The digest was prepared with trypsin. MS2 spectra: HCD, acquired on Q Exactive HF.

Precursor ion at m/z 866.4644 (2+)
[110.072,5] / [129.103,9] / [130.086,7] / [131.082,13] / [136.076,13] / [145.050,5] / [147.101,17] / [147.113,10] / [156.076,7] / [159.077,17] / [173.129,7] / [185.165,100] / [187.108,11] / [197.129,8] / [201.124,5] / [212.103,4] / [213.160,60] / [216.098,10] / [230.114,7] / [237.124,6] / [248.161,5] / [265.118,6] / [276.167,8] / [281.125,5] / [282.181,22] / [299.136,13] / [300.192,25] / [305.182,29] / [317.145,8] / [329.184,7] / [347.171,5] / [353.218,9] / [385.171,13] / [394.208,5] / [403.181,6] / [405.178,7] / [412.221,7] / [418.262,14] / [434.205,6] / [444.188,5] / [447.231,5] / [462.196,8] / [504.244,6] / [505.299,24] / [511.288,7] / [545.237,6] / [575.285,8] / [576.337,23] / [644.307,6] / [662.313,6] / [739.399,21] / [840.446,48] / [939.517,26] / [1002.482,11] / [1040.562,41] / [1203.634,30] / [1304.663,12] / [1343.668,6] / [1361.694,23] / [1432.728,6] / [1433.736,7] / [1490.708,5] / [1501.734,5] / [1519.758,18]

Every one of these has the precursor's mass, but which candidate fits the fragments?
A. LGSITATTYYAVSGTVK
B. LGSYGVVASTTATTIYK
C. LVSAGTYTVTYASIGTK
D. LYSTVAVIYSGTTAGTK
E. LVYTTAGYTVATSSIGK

(C)
The counts of b and y ions that match are 2 for A, 1 for B, 17 for C, 3 for D and 3 for E.

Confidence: 0.99
Matched peaks: a2+ at 185.165; b2+ at 213.160; y8+ at 840.446; y10+ at 1040.562; y11+ at 1203.634; y3+ at 305.182; y9+ at 939.517; b3+ at 300.192; y5+ at 505.299; y6+ at 576.337; y13+ at 1361.694; b3-H2O+ at 282.181; y7+ at 739.399; y15+ at 1519.758; internal-SA at 159.077; y4+ at 418.262; imm(Y) at 136.076; internal-SA-CO at 131.082; y12+ at 1304.663; internal-VS at 187.108; y1+ at 147.113; internal-SAG at 216.098; b4-H2O+ at 353.218; y1-H2O+ at 129.103; internal-SAGT at 317.145; y14+ iso1 at 1433.736; internal-AGT at 230.114; internal-TV-CO at 173.129; internal-ASIG at 329.184; b6-H2O+ at 511.288; y1-NH3+ at 130.086; internal-TY-CO at 237.124; internal-TY at 265.118; y14+ at 1432.728; y2+ at 248.161; internal-TV at 201.124; internal-AGT-H2O at 212.103